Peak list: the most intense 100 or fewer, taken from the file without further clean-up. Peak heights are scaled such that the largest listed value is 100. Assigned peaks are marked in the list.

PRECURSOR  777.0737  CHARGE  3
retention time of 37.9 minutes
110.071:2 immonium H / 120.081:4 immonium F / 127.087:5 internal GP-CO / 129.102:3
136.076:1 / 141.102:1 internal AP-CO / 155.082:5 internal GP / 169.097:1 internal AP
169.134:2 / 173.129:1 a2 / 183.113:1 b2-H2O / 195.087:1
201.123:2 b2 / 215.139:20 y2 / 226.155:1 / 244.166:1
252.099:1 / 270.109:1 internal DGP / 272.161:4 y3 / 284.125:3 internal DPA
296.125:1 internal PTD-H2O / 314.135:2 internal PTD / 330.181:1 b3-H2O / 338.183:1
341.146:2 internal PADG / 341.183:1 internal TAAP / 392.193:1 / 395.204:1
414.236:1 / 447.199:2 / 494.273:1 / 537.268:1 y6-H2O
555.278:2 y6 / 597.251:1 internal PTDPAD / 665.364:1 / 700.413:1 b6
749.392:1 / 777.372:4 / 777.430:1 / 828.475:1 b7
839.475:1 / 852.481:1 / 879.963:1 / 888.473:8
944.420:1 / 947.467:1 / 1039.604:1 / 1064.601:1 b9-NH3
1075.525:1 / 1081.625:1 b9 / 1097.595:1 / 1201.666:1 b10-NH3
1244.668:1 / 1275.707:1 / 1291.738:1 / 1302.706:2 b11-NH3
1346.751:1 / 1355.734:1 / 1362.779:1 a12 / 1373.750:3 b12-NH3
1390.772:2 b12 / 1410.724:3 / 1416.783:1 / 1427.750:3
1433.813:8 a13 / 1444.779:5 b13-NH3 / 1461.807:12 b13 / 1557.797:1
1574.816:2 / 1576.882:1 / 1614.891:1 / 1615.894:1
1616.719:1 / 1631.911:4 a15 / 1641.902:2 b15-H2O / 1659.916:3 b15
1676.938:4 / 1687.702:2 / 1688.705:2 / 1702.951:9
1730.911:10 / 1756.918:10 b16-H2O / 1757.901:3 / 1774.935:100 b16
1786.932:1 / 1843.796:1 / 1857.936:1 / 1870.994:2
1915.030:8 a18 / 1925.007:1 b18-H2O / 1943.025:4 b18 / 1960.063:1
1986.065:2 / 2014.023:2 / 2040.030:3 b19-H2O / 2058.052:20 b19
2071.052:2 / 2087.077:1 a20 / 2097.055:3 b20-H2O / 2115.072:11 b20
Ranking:
  VTFPVRQPRHTAAPTDPADGPV [highly likely]
Chemical formula: C103H161N31O31; Monoisotopic mass: 2328.1975 Da; Precursor mass error: +0.8 ppm; Matched intensity: 73%; Cleavages seen: 11 of 21; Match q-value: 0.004; Organism: Homo sapiens; Precursor neutral mass: 2328.199 Da; Order not shown by the fragments: V1-T2, F3-R6, P8-R9, H10-A12, P14-T15, P17-A18, P21-V22

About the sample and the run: Sample: Homo sapiens. Sample details: material: lung tumor tissue; clinical group: non-small cell lung carcinoma; extract: MHC class I immunoprecipitation (W6/32), eluted peptides. Protease treatment was omitted before the peptides were measured. MS/MS acquired on orbitrap.